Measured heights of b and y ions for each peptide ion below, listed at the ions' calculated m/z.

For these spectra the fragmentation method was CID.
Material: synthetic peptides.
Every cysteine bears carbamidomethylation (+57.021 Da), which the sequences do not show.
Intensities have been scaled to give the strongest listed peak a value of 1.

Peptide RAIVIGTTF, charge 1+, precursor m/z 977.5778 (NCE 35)
341.230  0.130 b3+
368.182  0.020 y3+
440.298  0.200 b4+
538.287  0.090 y5+
553.382  0.280 b5+
610.404  0.310 b6+
637.356  0.060 y6+
711.451  0.190 b7+
750.440  0.170 y7+
812.499  1.000 b8+
821.477  0.040 y8+

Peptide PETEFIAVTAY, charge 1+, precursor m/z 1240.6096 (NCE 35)
457.193  0.107 b4+
604.261  0.147 b5+
717.345  0.307 b6+
784.424  0.013 y7+
788.383  0.720 b7+
887.451  1.000 b8+
913.467  0.013 y8+
988.499  0.547 b9+
1014.514  0.040 y9+
1059.536  0.894 b10+

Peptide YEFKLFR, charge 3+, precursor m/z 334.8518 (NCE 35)
218.139  0.060 y3++
282.187  0.020 y4++
284.642  0.030 b4++
293.113  0.220 b2+
322.187  0.110 y2+
355.721  1.000 y5++
420.242  0.320 y6++
435.271  0.120 y3+
440.182  0.010 b3+
568.277  0.010 b4+

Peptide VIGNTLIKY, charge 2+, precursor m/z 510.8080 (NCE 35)
182.081  0.110 y1+
213.160  0.210 b2+
270.181  0.010 b3+
310.176  0.290 y2+
384.224  0.020 b4+
404.732  0.010 y7++
420.271  0.040 b8++
423.260  0.070 y3+
461.274  0.050 y8++
485.272  0.020 b5+
536.344  0.030 y4+
598.356  0.050 b6+
637.392  0.030 y5+
711.440  0.150 b7+
751.435  0.030 y6+
808.456  1.000 y7+
839.535  0.170 b8+
921.540  0.040 y8+